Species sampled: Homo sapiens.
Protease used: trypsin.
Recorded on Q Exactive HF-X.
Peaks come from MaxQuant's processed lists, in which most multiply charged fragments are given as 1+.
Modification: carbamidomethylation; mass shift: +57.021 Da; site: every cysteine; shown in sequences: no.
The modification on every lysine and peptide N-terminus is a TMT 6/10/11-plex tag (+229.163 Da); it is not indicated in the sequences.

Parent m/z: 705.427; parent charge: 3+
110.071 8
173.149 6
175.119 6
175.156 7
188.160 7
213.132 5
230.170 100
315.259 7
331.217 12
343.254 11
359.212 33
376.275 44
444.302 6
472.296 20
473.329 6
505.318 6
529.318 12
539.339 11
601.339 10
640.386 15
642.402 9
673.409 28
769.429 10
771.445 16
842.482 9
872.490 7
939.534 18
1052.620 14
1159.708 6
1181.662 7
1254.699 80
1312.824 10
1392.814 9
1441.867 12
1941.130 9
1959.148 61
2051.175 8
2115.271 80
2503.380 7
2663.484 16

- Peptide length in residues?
  Length: 12 residues.

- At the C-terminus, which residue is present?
  Lysine, written K.

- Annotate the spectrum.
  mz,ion
230.170,intact tag
315.259,a1
343.254,b1
376.275,y1
444.302,a2
472.296,b2
505.318,y2
601.339,b3
673.409,y4
842.482,b5
1159.708,y6
1312.824,b7
1441.867,b8

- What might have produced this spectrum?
  LEEIQIKEPAEK (confidence 0.99)

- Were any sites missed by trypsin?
  No cut occurred after K7, so the count is 1.

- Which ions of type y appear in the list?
  y1, y2, y4 and y6.